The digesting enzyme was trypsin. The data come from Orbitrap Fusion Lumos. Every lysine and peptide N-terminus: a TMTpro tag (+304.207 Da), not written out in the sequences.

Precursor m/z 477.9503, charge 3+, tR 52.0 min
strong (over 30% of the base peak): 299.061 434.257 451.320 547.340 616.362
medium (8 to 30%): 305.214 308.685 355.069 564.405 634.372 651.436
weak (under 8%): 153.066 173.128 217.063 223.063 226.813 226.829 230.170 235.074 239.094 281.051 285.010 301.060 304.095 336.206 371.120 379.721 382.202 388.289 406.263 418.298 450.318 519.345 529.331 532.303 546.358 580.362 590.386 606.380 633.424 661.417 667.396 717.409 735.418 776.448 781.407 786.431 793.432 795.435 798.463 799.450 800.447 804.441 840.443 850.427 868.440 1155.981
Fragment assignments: 451.320 = y1+; 564.405 = y2+; 651.436 = y3+; 434.257 = b1+; 547.340 = b2+; 634.372 = b3+; 781.407 = b4+; 868.440 = b5+; 633.424 = y3-H2O+; 529.331 = b2-H2O+; 616.362 = b3-H2O+; 717.409 = b4-CH4SO+; 804.441 = b5-CH4SO+; 850.427 = b5-H2O+; 406.263 = a1+; 519.345 = a2+; 606.380 = a3+; 840.443 = a5+; 217.063 = internal-SM(ox)-H2O; 235.074 = internal-SM(ox); 305.214 = intact tag
Best hit: EISM(ox)SIK
Confidence in the match: 99%
Modified residues: oxidation on M4
Mass error: -0.6 ppm
Cleavages seen: 6 of 6
Measured neutral mass: 1430.829 Da